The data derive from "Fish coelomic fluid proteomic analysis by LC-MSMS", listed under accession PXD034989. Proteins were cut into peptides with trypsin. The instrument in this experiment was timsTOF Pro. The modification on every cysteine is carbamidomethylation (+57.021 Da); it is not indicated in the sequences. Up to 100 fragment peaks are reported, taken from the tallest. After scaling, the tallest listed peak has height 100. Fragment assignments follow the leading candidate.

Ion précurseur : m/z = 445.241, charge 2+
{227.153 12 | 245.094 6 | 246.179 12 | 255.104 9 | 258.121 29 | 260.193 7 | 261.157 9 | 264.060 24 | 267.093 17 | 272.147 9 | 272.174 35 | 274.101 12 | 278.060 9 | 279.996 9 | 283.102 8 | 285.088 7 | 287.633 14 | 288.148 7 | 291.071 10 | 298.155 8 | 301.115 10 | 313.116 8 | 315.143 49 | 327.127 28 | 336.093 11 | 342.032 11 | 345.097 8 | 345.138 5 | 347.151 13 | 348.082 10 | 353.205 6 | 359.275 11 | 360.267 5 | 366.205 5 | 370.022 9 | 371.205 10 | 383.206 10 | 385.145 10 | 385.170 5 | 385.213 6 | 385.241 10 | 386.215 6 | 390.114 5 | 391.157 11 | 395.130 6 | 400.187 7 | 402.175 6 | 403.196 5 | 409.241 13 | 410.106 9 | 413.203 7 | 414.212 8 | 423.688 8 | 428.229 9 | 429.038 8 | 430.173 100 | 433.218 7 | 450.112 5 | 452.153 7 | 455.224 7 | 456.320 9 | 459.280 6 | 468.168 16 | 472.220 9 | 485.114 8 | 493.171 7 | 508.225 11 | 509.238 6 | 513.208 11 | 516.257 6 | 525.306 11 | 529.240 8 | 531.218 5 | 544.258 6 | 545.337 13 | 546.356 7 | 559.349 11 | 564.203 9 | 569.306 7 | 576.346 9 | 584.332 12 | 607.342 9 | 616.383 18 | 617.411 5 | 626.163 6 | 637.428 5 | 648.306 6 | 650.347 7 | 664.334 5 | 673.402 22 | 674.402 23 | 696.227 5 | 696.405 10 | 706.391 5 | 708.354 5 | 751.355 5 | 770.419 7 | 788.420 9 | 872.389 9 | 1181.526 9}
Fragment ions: 246.179 is y2, 545.337 is y4, 616.383 is y5, 673.402 is y6, 788.420 is y7, 274.101 is b3, 345.138 is b4, 531.218 is b5, 770.419 is y7-H2O, 327.127 is b4-H2O, 513.208 is b5-H2O
Peptide call: TDGAWIVK, 90%
PTMs: none; Molecular formula: C41H64N10O12; Theoretical neutral mass: 888.4705 Da; Bonds covered: 6 of 7; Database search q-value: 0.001; Precursor neutral mass: 888.467 Da